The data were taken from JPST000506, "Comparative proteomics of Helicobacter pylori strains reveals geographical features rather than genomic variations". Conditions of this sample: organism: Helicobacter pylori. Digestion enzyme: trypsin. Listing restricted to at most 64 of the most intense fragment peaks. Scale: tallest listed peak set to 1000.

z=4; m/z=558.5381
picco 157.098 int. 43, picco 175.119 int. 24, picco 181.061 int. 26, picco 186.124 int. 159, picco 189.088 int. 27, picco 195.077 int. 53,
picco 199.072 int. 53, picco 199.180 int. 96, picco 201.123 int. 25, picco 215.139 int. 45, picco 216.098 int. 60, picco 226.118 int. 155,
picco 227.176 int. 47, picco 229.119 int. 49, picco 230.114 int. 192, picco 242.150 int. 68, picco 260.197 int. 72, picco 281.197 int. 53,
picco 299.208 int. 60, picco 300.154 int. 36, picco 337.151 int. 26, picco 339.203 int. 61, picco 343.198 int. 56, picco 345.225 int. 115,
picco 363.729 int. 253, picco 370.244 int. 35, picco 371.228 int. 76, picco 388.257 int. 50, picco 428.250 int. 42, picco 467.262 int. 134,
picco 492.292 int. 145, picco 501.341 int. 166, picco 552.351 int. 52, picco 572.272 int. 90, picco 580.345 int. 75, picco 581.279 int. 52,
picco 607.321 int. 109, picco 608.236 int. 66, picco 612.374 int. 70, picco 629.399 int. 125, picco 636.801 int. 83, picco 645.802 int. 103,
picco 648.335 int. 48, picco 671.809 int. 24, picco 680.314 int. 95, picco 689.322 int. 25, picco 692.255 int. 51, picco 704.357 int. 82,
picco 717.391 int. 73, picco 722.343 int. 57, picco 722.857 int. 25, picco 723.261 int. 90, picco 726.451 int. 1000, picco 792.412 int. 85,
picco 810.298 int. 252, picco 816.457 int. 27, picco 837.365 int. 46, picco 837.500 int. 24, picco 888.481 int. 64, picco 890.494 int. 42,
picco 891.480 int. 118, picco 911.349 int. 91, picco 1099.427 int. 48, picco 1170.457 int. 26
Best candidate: GKIEGYHTSTSESQPQLQLK (0.99)
Modifications: none
Formula: C96H155N27O34
Calculated mass: 2230.1230 Da
Mass error: +0.1 ppm
Explained intensity: 59%
Bond coverage: 12 of 19
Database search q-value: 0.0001
Neutral mass: 2230.123 Da
Stretches of unproven order: G1-K2, G5-Y6, H7-S11, L19-K20
Identified fragments: 260.197 y2; 388.257 y3; 501.341 y4; 629.399 y5; 726.451 y6; 363.729 y6++; 792.412 y14++; 186.124 b2; 299.208 b3; 428.250 b4; 648.335 b6; 581.279 b11++; 645.802 b12++; 689.322 b13++; 370.244 y3-H2O; 371.228 y3-NH3; 612.374 y5-NH3; 281.197 b3-H2O; 467.262 b5-H2O; 572.272 b11-H2O++; 636.801 b12-H2O++; 680.314 b13-H2O++; 189.088 int TS; 216.098 int SQ; 226.118 int QP; 242.150 int QL; 300.154 int IEG; 339.203 int PQL; 580.345 int PQLQL